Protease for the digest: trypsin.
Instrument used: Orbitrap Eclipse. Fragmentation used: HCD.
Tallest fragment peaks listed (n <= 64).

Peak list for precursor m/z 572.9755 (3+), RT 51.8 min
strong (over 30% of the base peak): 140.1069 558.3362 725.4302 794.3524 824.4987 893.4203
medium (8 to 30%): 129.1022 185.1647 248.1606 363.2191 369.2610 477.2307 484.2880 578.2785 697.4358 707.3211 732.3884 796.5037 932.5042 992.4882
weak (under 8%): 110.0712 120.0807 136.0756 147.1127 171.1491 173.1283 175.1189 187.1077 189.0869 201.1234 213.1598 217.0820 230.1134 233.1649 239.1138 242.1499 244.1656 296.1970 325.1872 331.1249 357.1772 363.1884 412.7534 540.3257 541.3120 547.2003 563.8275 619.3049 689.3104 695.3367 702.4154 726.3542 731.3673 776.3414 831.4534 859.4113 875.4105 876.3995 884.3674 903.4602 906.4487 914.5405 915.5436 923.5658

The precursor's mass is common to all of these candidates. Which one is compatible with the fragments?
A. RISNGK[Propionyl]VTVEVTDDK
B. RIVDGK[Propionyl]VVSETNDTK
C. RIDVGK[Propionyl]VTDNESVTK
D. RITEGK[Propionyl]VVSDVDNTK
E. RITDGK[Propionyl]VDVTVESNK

The answer is B, RIVDGK[Propionyl]VVSETNDTK.

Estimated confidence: good
Assignments:
* 147.1127 = y1
* 248.1606 = y2
* 363.1884 = y3
* 477.2307 = y4
* 578.2785 = y5
* 707.3211 = y6
* 794.3524 = y7
* 893.4203 = y8
* 992.4882 = y9
* 369.2610 = b3
* 484.2880 = b4
* 541.3120 = b5
* 725.4302 = b6
* 363.2191 = b6^2
* 824.4987 = b7
* 412.7534 = b7^2
* 923.5658 = b8
* 129.1022 = y1-H2O
* 230.1134 = y4-H2O^2
* 689.3104 = y6-H2O
* 776.3414 = y7-H2O
* 875.4105 = y8-H2O
* 876.3995 = y8-NH3
* 697.4358 = a6
* 796.5037 = a7
* 185.1647 = int(IV-CO)
* 187.1077 = int(VS)
* 189.0869 = int(SE-CO)
* 213.1598 = int(IV)
* 217.0820 = int(SE)
* 242.1499 = int(GK[Propionyl])
* 331.1249 = int(TND)
* 357.1772 = int(DGK[Propionyl])